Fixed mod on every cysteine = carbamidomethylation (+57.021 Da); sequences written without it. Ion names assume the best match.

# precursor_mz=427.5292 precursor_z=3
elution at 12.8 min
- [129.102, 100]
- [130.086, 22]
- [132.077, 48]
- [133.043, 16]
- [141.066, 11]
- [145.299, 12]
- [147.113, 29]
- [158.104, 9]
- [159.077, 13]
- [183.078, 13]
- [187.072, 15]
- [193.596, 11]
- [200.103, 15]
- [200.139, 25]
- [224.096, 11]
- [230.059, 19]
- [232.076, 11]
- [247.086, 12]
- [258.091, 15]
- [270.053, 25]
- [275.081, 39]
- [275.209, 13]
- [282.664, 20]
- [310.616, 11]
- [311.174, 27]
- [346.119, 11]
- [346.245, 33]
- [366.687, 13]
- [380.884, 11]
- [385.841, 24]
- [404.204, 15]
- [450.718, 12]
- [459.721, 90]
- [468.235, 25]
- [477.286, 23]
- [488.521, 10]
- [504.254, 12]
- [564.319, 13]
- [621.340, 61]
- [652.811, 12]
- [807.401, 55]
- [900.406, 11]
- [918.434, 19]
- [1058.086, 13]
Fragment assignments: y_1+ +K at 147.113 | y_2+ +K at 275.209 | y_3+ +A at 346.245 | y_4+ +M at 477.286 | y_5+ +S at 564.319 | y_5++ at 282.664 | y_6+ +G at 621.340 | y_6++ at 311.174 | y_8+ +GE at 807.401 | y_8++ at 404.204 | y_9++ +Q at 468.235 | b_2+ +NC at 275.081 | b_3+ +A at 346.119 | y_1-H2O+ at 129.102 | y_1-NH3+ at 130.086 | y_7-H2O++ at 366.687 | y_9-NH3+ at 918.434 | y_9-NH3++ at 459.721 | a_2+ at 247.086 | internal GE-CO at 159.077 | internal GE at 187.072 | internal AQ at 200.103 | internal AK at 200.139 | internal CA at 232.076 | imm. C(cam) at 133.043
Likeliest peptide: NCAQGEGSMAKK
Reliability: high
Modified residues: only the fixed ones; Chemical formula: C49H85N17O19S2; Calculated mass: 1279.5649 Da; Share of listed intensity explained: 71%; Bond coverage: 9 of 11; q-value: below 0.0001; Order not fixed by the main ion series: N1-C2, G5-E6

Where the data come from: Digestion enzyme: trypsin. MS instrument: Orbitrap Exploris 480 | fragmentation: HCD.